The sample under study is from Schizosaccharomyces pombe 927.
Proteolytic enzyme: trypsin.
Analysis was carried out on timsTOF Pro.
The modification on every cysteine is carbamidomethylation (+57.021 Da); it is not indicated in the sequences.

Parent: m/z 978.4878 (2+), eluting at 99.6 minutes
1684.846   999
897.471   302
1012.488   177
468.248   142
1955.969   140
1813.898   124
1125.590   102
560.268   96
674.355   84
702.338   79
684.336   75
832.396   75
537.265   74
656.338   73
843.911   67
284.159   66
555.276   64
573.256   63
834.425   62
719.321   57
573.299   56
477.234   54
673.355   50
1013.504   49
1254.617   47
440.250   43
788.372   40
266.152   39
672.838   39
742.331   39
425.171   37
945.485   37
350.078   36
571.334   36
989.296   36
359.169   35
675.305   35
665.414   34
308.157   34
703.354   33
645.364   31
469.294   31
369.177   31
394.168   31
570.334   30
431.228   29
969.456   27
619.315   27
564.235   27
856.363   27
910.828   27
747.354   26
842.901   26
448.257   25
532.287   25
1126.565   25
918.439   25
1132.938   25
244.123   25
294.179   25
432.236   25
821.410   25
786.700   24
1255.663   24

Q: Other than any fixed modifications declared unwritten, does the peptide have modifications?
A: The answer is no.

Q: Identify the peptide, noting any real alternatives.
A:
- AAEPVSFEIDPTEYLFK | near certain

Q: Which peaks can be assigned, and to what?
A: 266.15 int. PVS-H2O | 284.16 int. PVS | 294.18 y2 | 369.18 b4 | 431.23 int. PVSF | 440.25 a5 | 468.25 b5 | 477.23 int. SFEI | 537.27 b6-H2O | 555.28 b6 | 560.27 int. PVSFE | 570.33 y4 | 619.32 y10-NH3++ | 673.36 int. PVSFEI | 674.36 a7 | 684.34 b7-H2O | 702.34 b7 | 834.43 y14-NH3++ | 897.47 y7 | 1012.49 y8 | 1125.59 y9 | 1254.62 y10 | 1684.85 y14 | 1813.90 y15 | 1955.97 prec

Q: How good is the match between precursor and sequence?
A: The error is +2.4 ppm, given a calculated m/z of 978.4855.

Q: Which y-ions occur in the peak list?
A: y2, y4, y7, y8, y9, y10, y14 and y15.

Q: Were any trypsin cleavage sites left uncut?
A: Missed cleavages: none.

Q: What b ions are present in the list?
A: b4, b5, b6 and b7.